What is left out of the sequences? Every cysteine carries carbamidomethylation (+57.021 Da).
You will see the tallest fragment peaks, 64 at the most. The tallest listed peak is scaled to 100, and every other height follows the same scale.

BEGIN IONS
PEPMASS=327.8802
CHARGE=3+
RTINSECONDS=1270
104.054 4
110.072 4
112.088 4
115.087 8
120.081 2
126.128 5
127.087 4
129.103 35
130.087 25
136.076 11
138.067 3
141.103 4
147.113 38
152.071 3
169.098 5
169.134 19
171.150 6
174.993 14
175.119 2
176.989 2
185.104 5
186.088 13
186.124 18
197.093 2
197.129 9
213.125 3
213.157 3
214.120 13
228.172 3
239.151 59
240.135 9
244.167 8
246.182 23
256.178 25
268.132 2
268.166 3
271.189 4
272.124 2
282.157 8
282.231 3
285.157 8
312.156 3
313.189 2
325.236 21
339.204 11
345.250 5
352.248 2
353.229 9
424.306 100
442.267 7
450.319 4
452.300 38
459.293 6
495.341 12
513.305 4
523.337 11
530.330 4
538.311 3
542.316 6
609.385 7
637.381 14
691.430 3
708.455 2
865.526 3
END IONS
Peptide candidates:
- VRPVANVVK (secure, 99%)
PTMs: none | Formula: C44H80N14O11 | Theoretical neutral mass: 980.6131 Da | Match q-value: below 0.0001 | Protein: Large ribosomal subunit protein uL22 (rplV, A0A0B7H2S4) | Location: 21-29 | Order taken from the database: V1-R2
Annotation: y1+ at 147.113, y2+ at 246.182, y3+ at 345.250, y4+ at 459.293, y5+ at 530.330, b2+ at 256.178, b3+ at 353.229, b4+ at 452.300, b5+ at 523.337, b6+ at 637.381, y1-H2O+ at 129.103, y1-NH3+ at 130.087, y2-H2O+ at 228.172, y4-NH3+ at 442.267, y5-NH3+ at 513.305, y8-NH3+ at 865.526, b2-NH3+ at 239.151, a3+ at 325.236, a4+ at 424.306, a5+ at 495.341, a6+ at 609.385, int(PV-CO) at 169.134, int(AN) at 186.088, int(NV-CO) at 186.124, int(PV) at 197.129, int(NV) at 214.120, int(PVA) at 268.166, int(VAN) at 285.157, int(NVV) at 313.189, R-NH3 immonium at 112.088

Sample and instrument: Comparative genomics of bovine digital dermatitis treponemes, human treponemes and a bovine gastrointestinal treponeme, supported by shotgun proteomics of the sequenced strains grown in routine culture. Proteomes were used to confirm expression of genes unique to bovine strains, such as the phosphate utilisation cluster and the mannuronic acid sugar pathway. Conditions of this sample: material: cell pellet. The proteins were cleaved with trypsin. Tandem mass spectra were obtained on Q Exactive.